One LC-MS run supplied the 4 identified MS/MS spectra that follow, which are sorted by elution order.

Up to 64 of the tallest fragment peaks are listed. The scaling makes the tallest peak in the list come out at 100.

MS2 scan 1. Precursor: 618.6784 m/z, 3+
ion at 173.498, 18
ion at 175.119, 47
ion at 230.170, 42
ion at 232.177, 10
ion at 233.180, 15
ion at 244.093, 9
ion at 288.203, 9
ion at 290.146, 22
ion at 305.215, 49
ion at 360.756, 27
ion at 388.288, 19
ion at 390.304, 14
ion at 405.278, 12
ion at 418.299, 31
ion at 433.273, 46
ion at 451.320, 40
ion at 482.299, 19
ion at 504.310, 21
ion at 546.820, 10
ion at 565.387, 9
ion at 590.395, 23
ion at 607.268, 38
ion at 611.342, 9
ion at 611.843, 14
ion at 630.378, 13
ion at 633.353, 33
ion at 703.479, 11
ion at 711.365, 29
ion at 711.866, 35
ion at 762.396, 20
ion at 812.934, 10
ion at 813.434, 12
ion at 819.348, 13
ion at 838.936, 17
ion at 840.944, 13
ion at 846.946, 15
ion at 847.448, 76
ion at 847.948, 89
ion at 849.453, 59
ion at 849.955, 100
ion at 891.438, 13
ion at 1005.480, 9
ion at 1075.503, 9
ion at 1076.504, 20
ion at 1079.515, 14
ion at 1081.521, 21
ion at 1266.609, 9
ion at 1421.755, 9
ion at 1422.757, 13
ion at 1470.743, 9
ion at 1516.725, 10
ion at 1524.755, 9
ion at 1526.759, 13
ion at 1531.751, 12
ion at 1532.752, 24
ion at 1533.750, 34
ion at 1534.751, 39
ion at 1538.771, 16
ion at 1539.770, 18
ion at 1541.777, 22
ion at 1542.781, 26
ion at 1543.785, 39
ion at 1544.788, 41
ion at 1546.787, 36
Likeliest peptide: [TMTpro]-QAEEENELRK[TMTpro]
Estimated confidence: high, 99%
From protein: Formin-like 2 (Fmnl2, A0ABK0LBX3) | Taxon: Rattus norvegicus | Observed mass: 1853.013 Da
Ions assigned:
ion at 173.498, 18 <?>
ion at 175.119, 47 <?>
ion at 230.170, 42 <?>
ion at 232.177, 10 <?>
ion at 233.180, 15 <?>
ion at 244.093, 9 <?>
ion at 288.203, 9 <?>
ion at 290.146, 22 <?>
ion at 305.215, 49 <whole tag>
ion at 360.756, 27 <y3++>
ion at 388.288, 19 <?>
ion at 390.304, 14 <?>
ion at 405.278, 12 <a1>
ion at 418.299, 31 <?>
ion at 433.273, 46 <b1>
ion at 451.320, 40 <y1>
ion at 482.299, 19 <y5++>
ion at 504.310, 21 <b2>
ion at 546.820, 10 <y6++>
ion at 565.387, 9 <?>
ion at 590.395, 23 <y2-NH3>
ion at 607.268, 38 <?>
ion at 611.342, 9 <y7++>
ion at 611.843, 14 <y7++ isotope>
ion at 630.378, 13 <?>
ion at 633.353, 33 <b3>
ion at 703.479, 11 <y3-NH3>
ion at 711.365, 29 <?>
ion at 711.866, 35 <?>
ion at 762.396, 20 <b4>
ion at 812.934, 10 <?>
ion at 813.434, 12 <?>
ion at 819.348, 13 <?>
ion at 838.936, 17 <?>
ion at 840.944, 13 <?>
ion at 846.946, 15 <?>
ion at 847.448, 76 <?>
ion at 847.948, 89 <?>
ion at 849.453, 59 <?>
ion at 849.955, 100 <?>
ion at 891.438, 13 <b5>
ion at 1005.480, 9 <b6>
ion at 1075.503, 9 <?>
ion at 1076.504, 20 <?>
ion at 1079.515, 14 <?>
ion at 1081.521, 21 <?>
ion at 1266.609, 9 <?>
ion at 1421.755, 9 <y9>
ion at 1422.757, 13 <y9 isotope>
ion at 1470.743, 9 <?>
ion at 1516.725, 10 <?>
ion at 1524.755, 9 <?>
ion at 1526.759, 13 <?>
ion at 1531.751, 12 <?>
ion at 1532.752, 24 <?>
ion at 1533.750, 34 <?>
ion at 1534.751, 39 <?>
ion at 1538.771, 16 <?>
ion at 1539.770, 18 <?>
ion at 1541.777, 22 <?>
ion at 1542.781, 26 <?>
ion at 1543.785, 39 <?>
ion at 1544.788, 41 <?>
ion at 1546.787, 36 <?>

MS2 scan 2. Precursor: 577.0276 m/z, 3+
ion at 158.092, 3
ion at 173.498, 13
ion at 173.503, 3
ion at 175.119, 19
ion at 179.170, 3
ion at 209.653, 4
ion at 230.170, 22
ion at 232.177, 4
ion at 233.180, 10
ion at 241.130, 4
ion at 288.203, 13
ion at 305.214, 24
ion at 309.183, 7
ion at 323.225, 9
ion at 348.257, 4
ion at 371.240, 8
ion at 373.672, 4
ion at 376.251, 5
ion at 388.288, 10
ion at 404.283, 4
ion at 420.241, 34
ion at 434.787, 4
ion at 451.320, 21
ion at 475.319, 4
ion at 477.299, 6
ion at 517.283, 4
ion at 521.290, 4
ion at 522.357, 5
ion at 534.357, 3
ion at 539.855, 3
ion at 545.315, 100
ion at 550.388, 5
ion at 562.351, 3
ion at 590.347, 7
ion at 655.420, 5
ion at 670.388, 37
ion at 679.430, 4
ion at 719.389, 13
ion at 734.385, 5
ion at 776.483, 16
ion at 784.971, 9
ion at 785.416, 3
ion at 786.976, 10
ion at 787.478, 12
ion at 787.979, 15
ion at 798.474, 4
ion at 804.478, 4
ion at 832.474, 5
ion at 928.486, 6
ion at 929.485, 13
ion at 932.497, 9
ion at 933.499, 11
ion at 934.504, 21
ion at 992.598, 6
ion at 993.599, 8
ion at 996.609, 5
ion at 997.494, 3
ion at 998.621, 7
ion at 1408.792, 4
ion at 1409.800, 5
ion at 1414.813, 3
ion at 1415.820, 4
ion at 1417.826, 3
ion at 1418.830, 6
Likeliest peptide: [TMTpro]-DTK[TMTpro]PEVK[TMTpro]
Estimated confidence: high, 98%
Observed mass: 1728.061 Da
Ions assigned:
ion at 158.092, 3 <?>
ion at 173.498, 13 <?>
ion at 173.503, 3 <?>
ion at 175.119, 19 <?>
ion at 179.170, 3 <?>
ion at 209.653, 4 <?>
ion at 230.170, 22 <?>
ion at 232.177, 4 <?>
ion at 233.180, 10 <?>
ion at 241.130, 4 <?>
ion at 288.203, 13 <?>
ion at 305.214, 24 <whole tag>
ion at 309.183, 7 <?>
ion at 323.225, 9 <?>
ion at 348.257, 4 <?>
ion at 371.240, 8 <?>
ion at 373.672, 4 <?>
ion at 376.251, 5 <?>
ion at 388.288, 10 <?>
ion at 404.283, 4 <?>
ion at 420.241, 34 <b1>
ion at 434.787, 4 <?>
ion at 451.320, 21 <y1>
ion at 475.319, 4 <?>
ion at 477.299, 6 <b3++>
ion at 517.283, 4 <?>
ion at 521.290, 4 <b2>
ion at 522.357, 5 <?>
ion at 534.357, 3 <?>
ion at 539.855, 3 <?>
ion at 545.315, 100 <?>
ion at 550.388, 5 <y2>
ion at 562.351, 3 <?>
ion at 590.347, 7 <b5++>
ion at 655.420, 5 <y6++>
ion at 670.388, 37 <?>
ion at 679.430, 4 <y3>
ion at 719.389, 13 <?>
ion at 734.385, 5 <?>
ion at 776.483, 16 <y4>
ion at 784.971, 9 <?>
ion at 785.416, 3 <?>
ion at 786.976, 10 <?>
ion at 787.478, 12 <?>
ion at 787.979, 15 <?>
ion at 798.474, 4 <?>
ion at 804.478, 4 <?>
ion at 832.474, 5 <?>
ion at 928.486, 6 <?>
ion at 929.485, 13 <?>
ion at 932.497, 9 <?>
ion at 933.499, 11 <?>
ion at 934.504, 21 <?>
ion at 992.598, 6 <?>
ion at 993.599, 8 <?>
ion at 996.609, 5 <?>
ion at 997.494, 3 <?>
ion at 998.621, 7 <?>
ion at 1408.792, 4 <?>
ion at 1409.800, 5 <?>
ion at 1414.813, 3 <?>
ion at 1415.820, 4 <?>
ion at 1417.826, 3 <?>
ion at 1418.830, 6 <?>

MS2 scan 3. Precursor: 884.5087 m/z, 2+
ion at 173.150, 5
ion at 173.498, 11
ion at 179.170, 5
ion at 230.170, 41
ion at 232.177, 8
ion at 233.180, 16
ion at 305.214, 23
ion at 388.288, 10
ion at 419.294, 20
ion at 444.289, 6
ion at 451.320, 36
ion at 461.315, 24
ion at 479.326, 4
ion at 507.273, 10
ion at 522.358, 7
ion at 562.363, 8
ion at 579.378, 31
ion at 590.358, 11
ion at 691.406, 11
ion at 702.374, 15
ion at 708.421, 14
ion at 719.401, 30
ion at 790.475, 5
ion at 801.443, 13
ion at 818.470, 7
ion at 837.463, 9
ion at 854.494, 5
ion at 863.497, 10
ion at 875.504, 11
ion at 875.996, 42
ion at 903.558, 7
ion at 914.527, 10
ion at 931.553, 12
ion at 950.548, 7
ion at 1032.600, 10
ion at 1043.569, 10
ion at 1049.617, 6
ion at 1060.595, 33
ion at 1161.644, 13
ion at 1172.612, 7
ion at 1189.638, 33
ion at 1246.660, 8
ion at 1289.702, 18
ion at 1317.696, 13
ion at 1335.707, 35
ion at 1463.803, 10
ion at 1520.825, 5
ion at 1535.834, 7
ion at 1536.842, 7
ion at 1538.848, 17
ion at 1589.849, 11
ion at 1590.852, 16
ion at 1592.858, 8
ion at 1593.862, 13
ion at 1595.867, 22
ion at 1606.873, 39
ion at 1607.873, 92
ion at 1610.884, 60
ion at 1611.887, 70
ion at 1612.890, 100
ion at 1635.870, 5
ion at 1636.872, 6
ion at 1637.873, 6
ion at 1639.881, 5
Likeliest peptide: [TMTpro]-REEVLEEGAK[TMTpro]
Estimated confidence: high, 99%
Observed mass: 1767.003 Da
Ions assigned:
ion at 173.150, 5 <?>
ion at 173.498, 11 <?>
ion at 179.170, 5 <?>
ion at 230.170, 41 <?>
ion at 232.177, 8 <?>
ion at 233.180, 16 <?>
ion at 305.214, 23 <whole tag>
ion at 388.288, 10 <?>
ion at 419.294, 20 <?>
ion at 444.289, 6 <?>
ion at 451.320, 36 <y1>
ion at 461.315, 24 <b1>
ion at 479.326, 4 <?>
ion at 507.273, 10 <?>
ion at 522.358, 7 <y2>
ion at 562.363, 8 <a2>
ion at 579.378, 31 <y3>
ion at 590.358, 11 <b2>
ion at 691.406, 11 <a3>
ion at 702.374, 15 <b3-NH3>
ion at 708.421, 14 <y4>
ion at 719.401, 30 <b3>
ion at 790.475, 5 <a4>
ion at 801.443, 13 <b4-NH3>
ion at 818.470, 7 <b4>
ion at 837.463, 9 <y5>
ion at 854.494, 5 <?>
ion at 863.497, 10 <?>
ion at 875.504, 11 <prec-H2O++>
ion at 875.996, 42 <prec-NH3++>
ion at 903.558, 7 <a5>
ion at 914.527, 10 <b5-NH3>
ion at 931.553, 12 <b5>
ion at 950.548, 7 <y6>
ion at 1032.600, 10 <a6>
ion at 1043.569, 10 <b6-NH3>
ion at 1049.617, 6 <y7>
ion at 1060.595, 33 <b6>
ion at 1161.644, 13 <a7>
ion at 1172.612, 7 <b7-NH3>
ion at 1189.638, 33 <b7>
ion at 1246.660, 8 <b8>
ion at 1289.702, 18 <y9-H2O>
ion at 1317.696, 13 <b9>
ion at 1335.707, 35 <?>
ion at 1463.803, 10 <?>
ion at 1520.825, 5 <?>
ion at 1535.834, 7 <?>
ion at 1536.842, 7 <?>
ion at 1538.848, 17 <?>
ion at 1589.849, 11 <?>
ion at 1590.852, 16 <?>
ion at 1592.858, 8 <?>
ion at 1593.862, 13 <?>
ion at 1595.867, 22 <?>
ion at 1606.873, 39 <?>
ion at 1607.873, 92 <?>
ion at 1610.884, 60 <?>
ion at 1611.887, 70 <?>
ion at 1612.890, 100 <?>
ion at 1635.870, 5 <?>
ion at 1636.872, 6 <?>
ion at 1637.873, 6 <?>
ion at 1639.881, 5 <?>

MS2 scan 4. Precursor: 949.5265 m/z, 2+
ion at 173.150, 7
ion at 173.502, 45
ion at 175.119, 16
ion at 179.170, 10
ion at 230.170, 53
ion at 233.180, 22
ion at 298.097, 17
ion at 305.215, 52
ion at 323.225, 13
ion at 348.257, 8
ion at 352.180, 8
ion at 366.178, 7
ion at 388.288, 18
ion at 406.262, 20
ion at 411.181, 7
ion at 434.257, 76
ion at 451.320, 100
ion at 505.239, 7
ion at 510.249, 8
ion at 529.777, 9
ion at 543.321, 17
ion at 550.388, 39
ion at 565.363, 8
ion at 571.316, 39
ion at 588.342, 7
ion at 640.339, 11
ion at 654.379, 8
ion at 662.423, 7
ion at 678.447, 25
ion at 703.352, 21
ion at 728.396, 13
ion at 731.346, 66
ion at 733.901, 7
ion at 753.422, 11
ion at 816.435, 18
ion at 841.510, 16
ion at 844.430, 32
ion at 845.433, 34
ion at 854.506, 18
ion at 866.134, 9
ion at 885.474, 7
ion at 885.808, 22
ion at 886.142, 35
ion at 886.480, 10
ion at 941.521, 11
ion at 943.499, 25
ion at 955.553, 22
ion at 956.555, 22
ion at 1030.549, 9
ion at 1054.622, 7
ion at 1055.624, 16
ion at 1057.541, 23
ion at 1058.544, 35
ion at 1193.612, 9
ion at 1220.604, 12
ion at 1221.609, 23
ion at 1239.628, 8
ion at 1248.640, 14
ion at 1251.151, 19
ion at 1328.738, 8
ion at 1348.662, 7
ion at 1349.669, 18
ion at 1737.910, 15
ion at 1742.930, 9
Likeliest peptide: [TMTpro]-EHC[Carbamidomethyl]IVNYQVK[TMTpro]
Estimated confidence: high, 99%
From protein: Carboxymethylenebutenolidase homolog (Cmbl, Q7TP52) | Taxon: Rattus norvegicus | Observed mass: 1897.038 Da
Ions assigned:
ion at 173.150, 7 <?>
ion at 173.502, 45 <?>
ion at 175.119, 16 <?>
ion at 179.170, 10 <?>
ion at 230.170, 53 <?>
ion at 233.180, 22 <?>
ion at 298.097, 17 <internal HC[Carbamidomethyl]>
ion at 305.215, 52 <whole tag>
ion at 323.225, 13 <?>
ion at 348.257, 8 <?>
ion at 352.180, 8 <?>
ion at 366.178, 7 <?>
ion at 388.288, 18 <?>
ion at 406.262, 20 <a1>
ion at 411.181, 7 <internal HC[Carbamidomethyl]I>
ion at 434.257, 76 <b1>
ion at 451.320, 100 <y1>
ion at 505.239, 7 <internal VNYQ>
ion at 510.249, 8 <internal HC[Carbamidomethyl]IV>
ion at 529.777, 9 <?>
ion at 543.321, 17 <a2>
ion at 550.388, 39 <y2>
ion at 565.363, 8 <?>
ion at 571.316, 39 <b2>
ion at 588.342, 7 <?>
ion at 640.339, 11 <?>
ion at 654.379, 8 <?>
ion at 662.423, 7 <?>
ion at 678.447, 25 <y3>
ion at 703.352, 21 <a3>
ion at 728.396, 13 <?>
ion at 731.346, 66 <b3>
ion at 733.901, 7 <?>
ion at 753.422, 11 <?>
ion at 816.435, 18 <a4>
ion at 841.510, 16 <y4>
ion at 844.430, 32 <b4>
ion at 845.433, 34 <b4 isotope>
ion at 854.506, 18 <?>
ion at 866.134, 9 <?>
ion at 885.474, 7 <?>
ion at 885.808, 22 <?>
ion at 886.142, 35 <?>
ion at 886.480, 10 <?>
ion at 941.521, 11 <?>
ion at 943.499, 25 <b5>
ion at 955.553, 22 <y5>
ion at 956.555, 22 <y5 isotope>
ion at 1030.549, 9 <?>
ion at 1054.622, 7 <y6>
ion at 1055.624, 16 <?>
ion at 1057.541, 23 <b6>
ion at 1058.544, 35 <?>
ion at 1193.612, 9 <?>
ion at 1220.604, 12 <b7>
ion at 1221.609, 23 <?>
ion at 1239.628, 8 <?>
ion at 1248.640, 14 <?>
ion at 1251.151, 19 <?>
ion at 1328.738, 8 <?>
ion at 1348.662, 7 <b8>
ion at 1349.669, 18 <?>
ion at 1737.910, 15 <?>
ion at 1742.930, 9 <?>

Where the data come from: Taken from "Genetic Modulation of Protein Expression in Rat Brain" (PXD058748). Taxonomy: Rattus norvegicus. The proteins were cleaved with trypsin. The mass spectrometer used was Orbitrap Fusion, with HCD as the fragmentation method.